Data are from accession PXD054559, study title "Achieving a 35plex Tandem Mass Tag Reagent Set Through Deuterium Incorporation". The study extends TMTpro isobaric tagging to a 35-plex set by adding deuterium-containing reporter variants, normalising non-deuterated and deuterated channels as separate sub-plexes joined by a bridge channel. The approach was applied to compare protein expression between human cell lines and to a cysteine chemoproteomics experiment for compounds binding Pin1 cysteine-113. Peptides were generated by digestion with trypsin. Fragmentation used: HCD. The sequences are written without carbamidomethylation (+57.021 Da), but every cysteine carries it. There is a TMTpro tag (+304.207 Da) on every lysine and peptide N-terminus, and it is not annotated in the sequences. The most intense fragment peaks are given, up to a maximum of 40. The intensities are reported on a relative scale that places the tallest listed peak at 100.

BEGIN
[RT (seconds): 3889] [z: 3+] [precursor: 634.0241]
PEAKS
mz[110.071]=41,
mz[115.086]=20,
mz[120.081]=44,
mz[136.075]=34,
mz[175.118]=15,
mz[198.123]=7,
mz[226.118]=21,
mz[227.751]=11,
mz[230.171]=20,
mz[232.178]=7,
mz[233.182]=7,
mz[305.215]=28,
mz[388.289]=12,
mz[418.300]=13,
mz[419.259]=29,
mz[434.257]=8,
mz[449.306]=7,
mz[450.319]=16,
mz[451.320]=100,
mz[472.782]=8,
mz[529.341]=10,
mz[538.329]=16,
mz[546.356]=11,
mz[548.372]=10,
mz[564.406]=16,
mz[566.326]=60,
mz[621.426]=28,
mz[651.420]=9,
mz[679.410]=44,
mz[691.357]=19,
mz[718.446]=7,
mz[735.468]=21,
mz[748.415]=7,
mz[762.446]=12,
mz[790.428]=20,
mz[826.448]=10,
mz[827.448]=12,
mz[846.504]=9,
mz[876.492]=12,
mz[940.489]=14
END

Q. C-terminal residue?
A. K, that is, lysine.

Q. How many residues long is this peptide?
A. The peptide is 11 residues long.

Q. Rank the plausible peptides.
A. NFLM[Oxidation]NPQNGLK
Confidence in the match: 0.99

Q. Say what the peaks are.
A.
immonium F: 120.081
internal-PQ-CO: 198.123
internal-PQ: 226.118
intact tag: 305.215
b1: 419.259
y1: 451.320
a2: 538.329
y2: 564.406
b2: 566.326
y3: 621.426
a3: 651.420
b3: 679.410
y4-NH3: 718.446
y4: 735.468
b4-CH4SO: 762.446
b4: 826.448
y5-NH3: 846.504
b5-CH4SO: 876.492
b5: 940.489

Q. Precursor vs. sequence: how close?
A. theoretical_mz=634.0251; error=-1.5 ppm.

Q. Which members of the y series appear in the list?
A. y1, y2, y3 and y4.